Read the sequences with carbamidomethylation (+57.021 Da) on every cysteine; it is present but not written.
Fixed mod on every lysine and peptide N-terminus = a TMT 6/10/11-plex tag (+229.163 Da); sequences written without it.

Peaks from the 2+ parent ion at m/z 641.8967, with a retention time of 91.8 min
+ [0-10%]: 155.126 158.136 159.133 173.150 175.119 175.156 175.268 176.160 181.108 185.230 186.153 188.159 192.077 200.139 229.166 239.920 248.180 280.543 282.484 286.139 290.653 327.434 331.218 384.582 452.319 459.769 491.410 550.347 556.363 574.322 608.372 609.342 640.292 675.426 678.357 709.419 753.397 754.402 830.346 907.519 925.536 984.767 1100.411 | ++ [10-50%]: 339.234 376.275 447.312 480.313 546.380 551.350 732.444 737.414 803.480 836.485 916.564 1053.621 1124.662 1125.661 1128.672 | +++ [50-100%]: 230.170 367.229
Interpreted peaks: 376.275: y1 +K, 447.312: y2 +A, 546.380: y3 +V, 675.426: y4 +E, 732.444: y5 +G, 803.480: y6 +A, 916.564: y7 +L, 367.229: b1 +H, 480.313: b2 +L, 551.350: b3 +A, 608.372: b4 +G, 737.414: b5 +E, 836.485: b6 +V, 907.519: b7 +A, 339.234: a1, 452.319: a2, 709.419: a5, 286.139: internal GEV, 230.170: intact tag
Likeliest peptide: HLAGEVAK, 99%
Elemental formula: C52[13C]8H101N13[15N]2O15
Calculated monoisotopic mass: 1281.7811 Da
Precursor error: -1.7 ppm
Species: Homo sapiens

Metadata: The origin of the sample is Homo sapiens. Digestion was done with trypsin. Run on Q Exactive, fragmented with HCD.